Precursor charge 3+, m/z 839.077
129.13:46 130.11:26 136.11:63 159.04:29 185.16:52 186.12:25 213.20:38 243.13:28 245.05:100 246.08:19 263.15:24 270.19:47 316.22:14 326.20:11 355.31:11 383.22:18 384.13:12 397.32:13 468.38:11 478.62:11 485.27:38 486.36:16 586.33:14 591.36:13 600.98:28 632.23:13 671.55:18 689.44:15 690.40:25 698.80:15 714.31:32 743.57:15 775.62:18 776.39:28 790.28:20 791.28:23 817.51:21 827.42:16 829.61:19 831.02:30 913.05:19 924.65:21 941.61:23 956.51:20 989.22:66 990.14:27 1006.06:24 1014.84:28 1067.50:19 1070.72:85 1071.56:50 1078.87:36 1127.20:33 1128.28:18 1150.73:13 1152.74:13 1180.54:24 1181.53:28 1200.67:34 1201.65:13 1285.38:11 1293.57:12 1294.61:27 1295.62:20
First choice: VLLQHVHEGYEKDLWEYIED
Est. probability: 0.99
PTMs: none; Share of listed intensity explained: 31%; Cleavages seen: 10 of 19; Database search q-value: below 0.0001; From protein: E3 ubiquitin-protein ligase ARIH1 (ARIH1, Q9Y4X5); Observed mass: 2514.209 Da
Assignments:
imm Y 136.11
imm W 159.04
a2 185.16
b2 213.20
y2 263.15
b3 326.20
b5 591.36
b6 690.40
b17+++ 714.31
b7 827.42
b15++ 924.65
b8 956.51
b16++ 989.22
b17++ 1070.72
b18++ 1127.20

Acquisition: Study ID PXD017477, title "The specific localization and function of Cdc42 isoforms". The biological source of the sample is Homo sapiens. Experimental condition: strain: HEK; material: cell lysate; extract: GFP-Trap immunoprecipitation, on-bead trypsin/LysC digest; time: 2 days after transfection. Enzymatic digestion was performed using trypsin. Peptides were fragmented with HCD and the spectra were recorded on Orbitrap Fusion. Low-resolution MS/MS; allow 0.5 m/z on fragment masses.